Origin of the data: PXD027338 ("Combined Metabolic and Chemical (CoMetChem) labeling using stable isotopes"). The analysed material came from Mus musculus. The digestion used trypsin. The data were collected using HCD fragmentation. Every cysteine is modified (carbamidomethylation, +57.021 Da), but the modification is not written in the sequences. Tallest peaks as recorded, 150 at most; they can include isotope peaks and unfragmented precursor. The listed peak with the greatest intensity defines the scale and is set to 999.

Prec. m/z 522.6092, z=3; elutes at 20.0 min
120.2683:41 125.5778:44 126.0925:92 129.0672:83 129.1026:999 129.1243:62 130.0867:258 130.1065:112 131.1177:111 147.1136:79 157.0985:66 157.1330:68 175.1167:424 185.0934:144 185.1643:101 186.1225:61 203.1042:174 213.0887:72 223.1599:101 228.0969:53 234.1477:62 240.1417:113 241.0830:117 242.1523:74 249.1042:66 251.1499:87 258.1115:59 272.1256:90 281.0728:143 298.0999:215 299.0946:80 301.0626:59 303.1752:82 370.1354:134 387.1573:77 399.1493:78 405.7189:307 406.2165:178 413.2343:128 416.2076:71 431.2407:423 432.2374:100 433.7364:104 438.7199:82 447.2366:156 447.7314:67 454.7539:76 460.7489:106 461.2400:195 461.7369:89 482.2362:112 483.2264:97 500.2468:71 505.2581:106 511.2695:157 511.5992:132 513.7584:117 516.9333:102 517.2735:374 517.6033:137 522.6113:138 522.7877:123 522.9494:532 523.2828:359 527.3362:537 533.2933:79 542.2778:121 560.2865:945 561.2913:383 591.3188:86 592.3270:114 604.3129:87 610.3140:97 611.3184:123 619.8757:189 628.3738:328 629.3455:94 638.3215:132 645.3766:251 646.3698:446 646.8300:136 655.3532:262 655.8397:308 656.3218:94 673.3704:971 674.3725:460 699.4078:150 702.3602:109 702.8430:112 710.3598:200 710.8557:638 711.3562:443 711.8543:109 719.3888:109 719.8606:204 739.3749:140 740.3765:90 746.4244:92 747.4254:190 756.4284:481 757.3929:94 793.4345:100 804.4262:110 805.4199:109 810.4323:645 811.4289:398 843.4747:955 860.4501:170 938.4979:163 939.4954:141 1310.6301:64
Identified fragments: b3-NH3^2+ = 185.0934, b2-NH3 = 240.1417, y2 = 303.1752, internal QEE = 387.1573, y6^2+ = 405.7189, y6^2+ M+1 = 406.2165, y3 = 431.2407, b7-NH3^2+ = 438.7199, b7^2+ = 447.2366, y7-H2O^2+ = 460.7489, y7-NH3^2+ = 461.2400, precursor-NH3^3+ = 516.9333, precursor^3+ = 522.6113, y4-H2O = 542.2778, y4 = 560.2865, y4 M+1 = 561.2913, b5-NH3 = 611.3184, y10-NH3^2+ = 646.8300, y5-H2O = 655.3532, y5 = 673.3704, y5 M+1 = 674.3725, y11-H2O^2+ = 710.3598, y11-NH3^2+ = 710.8557, y11-NH3^2+ M+1 = 711.3562, y11-NH3^2+ M+2 = 711.8543, b6-NH3 = 739.3749, b6-NH3 M+1 = 740.3765, y6 = 810.4323, y6 M+1 = 811.4289, y7 = 938.4979, y7 M+1 = 939.4954
Candidate: KQEELQHLEQQR (confident, 99%)
Mods: none
Calculated monoisotopic mass: 1564.7958 Da
Mass error: +6.4 ppm
Matched intensity: 39%
Bond coverage: 6 of 11
Residues the ladder does not order: K1-L5, Q11-R12